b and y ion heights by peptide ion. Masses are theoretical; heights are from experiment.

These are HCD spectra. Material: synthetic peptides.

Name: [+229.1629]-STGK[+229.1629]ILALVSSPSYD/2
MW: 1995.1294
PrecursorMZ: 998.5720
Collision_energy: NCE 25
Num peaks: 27
297.108 7 y(2)
317.202 3 b(1)
384.140 3 y(3)
418.250 2 b(2)
481.193 84 y(4)
565.371 12 b(7)++
568.225 20 y(5)
621.913 38 b(8)++
655.257 11 y(6)
671.447 100 b(9)++
714.963 44 b(10)++
754.325 9 y(7)
758.479 92 b(11)++
807.006 1 b(12)++
832.529 3 b(4)
850.522 38 b(13)++
867.409 6 y(8)
932.053 44 b(14)++
938.447 3 y(9)
945.613 7 b(5)
1051.531 2 y(10)
1058.697 11 b(6)
1129.734 12 b(7)
1242.819 15 b(8)
1341.887 19 b(9)
1428.919 7 b(10)
1515.951 15 b(11)

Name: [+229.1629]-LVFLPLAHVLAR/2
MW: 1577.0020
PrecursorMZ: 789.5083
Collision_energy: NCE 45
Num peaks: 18
175.119 41 y(1)
246.156 8 y(2)
343.254 100 b(1)
359.240 8 y(3)
442.323 73 b(2)
458.309 9 y(4)
589.391 60 b(3)
595.367 8 y(5)
666.405 5 y(6)
702.475 64 b(4)
779.489 4 y(7)
799.528 4 b(5)
876.541 24 y(8)
912.612 14 b(6)
983.649 9 b(7)
989.625 5 y(9)
1136.694 8 y(10)
1235.762 5 y(11)

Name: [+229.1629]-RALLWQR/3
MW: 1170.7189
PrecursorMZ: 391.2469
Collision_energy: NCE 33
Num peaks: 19
175.119 64 y(1)
193.639 33 b(1)++
229.158 11 b(2)++
245.132 4 y(3)++
285.700 14 b(3)++
301.674 3 y(4)++
303.178 37 y(2)
342.242 29 b(4)++
386.271 2 b(1)
435.282 44 b(5)++
457.308 2 b(2)
489.257 100 y(3)
499.311 28 b(6)++
570.393 4 b(3)
602.341 33 y(4)
683.477 11 b(4)
715.425 9 y(5)
786.462 8 y(6)
869.556 3 b(5)

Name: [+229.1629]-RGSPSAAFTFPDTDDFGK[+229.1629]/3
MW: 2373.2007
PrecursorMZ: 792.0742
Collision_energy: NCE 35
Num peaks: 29
357.708 8 b(5)++
376.276 33 y(1)
386.271 6 b(1)
393.227 31 b(6)++
428.746 88 b(7)++
433.297 91 y(2)
443.293 2 b(2)
502.280 63 b(8)++
530.325 4 b(3)
552.804 56 b(9)++
562.277 17 y(8)++
580.366 85 y(3)
626.338 12 b(10)++
635.811 4 y(9)++
695.393 59 y(4)
714.410 6 b(5)
732.378 7 b(12)++
785.447 20 b(6)
810.419 31 y(5)
856.484 55 b(7)
897.928 5 b(15)++
911.467 47 y(6)
1003.552 20 b(8)
1026.494 35 y(7)
1104.600 29 b(9)
1123.547 100 y(8)
1251.668 17 b(10)
1270.615 11 y(9)
1371.663 6 y(10)

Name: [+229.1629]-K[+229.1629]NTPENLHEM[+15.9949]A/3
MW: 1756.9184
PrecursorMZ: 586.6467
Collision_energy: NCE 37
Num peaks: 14
237.090 4 y(2)
294.218 2 b(1)++
351.239 3 b(2)++
366.133 2 y(3)
401.763 10 b(3)++
503.192 4 y(4)
514.811 18 b(5)++
571.832 100 b(6)++
587.428 1 b(1)
628.374 81 b(7)++
696.904 7 b(8)++
761.425 2 b(9)++
1142.657 3 b(6)
1255.741 3 b(7)